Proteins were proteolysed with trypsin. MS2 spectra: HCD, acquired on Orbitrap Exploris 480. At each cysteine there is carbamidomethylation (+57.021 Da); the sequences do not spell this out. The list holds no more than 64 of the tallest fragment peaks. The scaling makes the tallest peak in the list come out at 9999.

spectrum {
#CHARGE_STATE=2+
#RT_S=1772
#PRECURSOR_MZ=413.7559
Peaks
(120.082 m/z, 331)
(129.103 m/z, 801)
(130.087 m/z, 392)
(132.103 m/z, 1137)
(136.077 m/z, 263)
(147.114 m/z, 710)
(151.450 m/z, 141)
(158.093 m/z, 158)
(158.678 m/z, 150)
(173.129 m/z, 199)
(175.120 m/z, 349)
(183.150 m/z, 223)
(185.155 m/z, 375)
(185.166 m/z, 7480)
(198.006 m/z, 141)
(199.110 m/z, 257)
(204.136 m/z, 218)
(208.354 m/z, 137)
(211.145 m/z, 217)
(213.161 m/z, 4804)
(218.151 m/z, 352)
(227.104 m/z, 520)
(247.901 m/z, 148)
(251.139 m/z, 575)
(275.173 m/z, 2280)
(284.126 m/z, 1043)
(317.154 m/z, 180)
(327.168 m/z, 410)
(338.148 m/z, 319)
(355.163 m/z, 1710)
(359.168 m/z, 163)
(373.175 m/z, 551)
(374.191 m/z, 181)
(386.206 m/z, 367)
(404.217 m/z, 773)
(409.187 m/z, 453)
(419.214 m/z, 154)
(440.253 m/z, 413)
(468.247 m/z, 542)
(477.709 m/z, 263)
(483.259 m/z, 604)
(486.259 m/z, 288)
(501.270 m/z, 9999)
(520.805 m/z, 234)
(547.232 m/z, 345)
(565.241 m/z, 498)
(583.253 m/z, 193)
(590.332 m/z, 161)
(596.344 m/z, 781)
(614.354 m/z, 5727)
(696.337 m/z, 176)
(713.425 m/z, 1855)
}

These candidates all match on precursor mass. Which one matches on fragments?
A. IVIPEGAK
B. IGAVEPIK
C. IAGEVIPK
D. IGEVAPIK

A, namely IVIPEGAK. How many b and y ions match? 9 for A, 2 for B, 2 for C and 2 for D.

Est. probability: 99%
Ion assignments: y1 +K at 147.114, y2 +A at 218.151, y3 +G at 275.173, y4 +E at 404.217, y5 +P at 501.270, y5 2+ at 251.139, y6 +I at 614.354, y7 +V at 713.425, b2 +IV at 213.161, y1-H2O at 129.103, y1-NH3 at 130.087, y4-H2O at 386.206, y5-H2O at 483.259, y6-H2O at 596.344, a2 at 185.166, int. IP-CO at 183.150, int. PE-CO at 199.110, int. IP at 211.145, int. PE at 227.104, int. PEG at 284.126, int. PEGA at 355.163